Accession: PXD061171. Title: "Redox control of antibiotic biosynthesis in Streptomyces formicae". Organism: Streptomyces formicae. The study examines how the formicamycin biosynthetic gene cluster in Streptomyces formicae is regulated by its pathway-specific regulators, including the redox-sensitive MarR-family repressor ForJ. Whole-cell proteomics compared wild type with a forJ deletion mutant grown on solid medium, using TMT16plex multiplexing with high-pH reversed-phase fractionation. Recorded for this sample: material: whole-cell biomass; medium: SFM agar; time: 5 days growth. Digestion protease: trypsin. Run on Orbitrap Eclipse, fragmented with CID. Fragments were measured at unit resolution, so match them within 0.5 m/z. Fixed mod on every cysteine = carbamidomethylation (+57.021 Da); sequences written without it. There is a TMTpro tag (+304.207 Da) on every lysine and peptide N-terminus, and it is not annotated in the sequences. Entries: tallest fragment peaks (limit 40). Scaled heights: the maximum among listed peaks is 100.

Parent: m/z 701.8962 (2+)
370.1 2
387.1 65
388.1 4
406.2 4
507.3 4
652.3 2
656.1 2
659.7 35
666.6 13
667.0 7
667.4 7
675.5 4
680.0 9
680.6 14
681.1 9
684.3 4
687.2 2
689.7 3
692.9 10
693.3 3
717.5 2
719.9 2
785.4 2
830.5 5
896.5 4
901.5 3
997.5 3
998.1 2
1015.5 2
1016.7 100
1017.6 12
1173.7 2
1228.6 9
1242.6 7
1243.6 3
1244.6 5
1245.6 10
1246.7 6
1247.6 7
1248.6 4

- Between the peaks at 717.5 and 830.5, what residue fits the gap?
  The gap amounts to 113.0; the matching residue is leucine or isoleucine (L/I) at residue mass 113.1.

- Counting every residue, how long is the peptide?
  It has 10 residues.

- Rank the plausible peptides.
  TTPLLADPDR (prob. 0.99)

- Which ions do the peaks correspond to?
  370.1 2 y(3)-NH3+
387.1 65 y(3)+
388.1 4 y(3)+ isotope
406.2 4 b(1)+
507.3 4 b(2)+
652.3 2 unknown
656.1 2 unknown
659.7 35 unknown
666.6 13 unknown
667.0 7 unknown
667.4 7 unknown
675.5 4 unknown
680.0 9 unknown
680.6 14 unknown
681.1 9 unknown
684.3 4 unknown
687.2 2 unknown
689.7 3 unknown
692.9 10 precursor-H2O++
693.3 3 unknown
717.5 2 b(4)+
719.9 2 unknown
785.4 2 unknown
830.5 5 b(5)+
896.5 4 y(8)+
901.5 3 b(6)+
997.5 3 y(9)+
998.1 2 unknown
1015.5 2 unknown
1016.7 100 b(7)+
1017.6 12 b(7)+ isotope
1173.7 2 unknown
1228.6 9 b(9)+
1242.6 7 unknown
1243.6 3 unknown
1244.6 5 unknown
1245.6 10 unknown
1246.7 6 unknown
1247.6 7 unknown
1248.6 4 unknown

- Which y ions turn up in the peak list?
  y3, y8 and y9.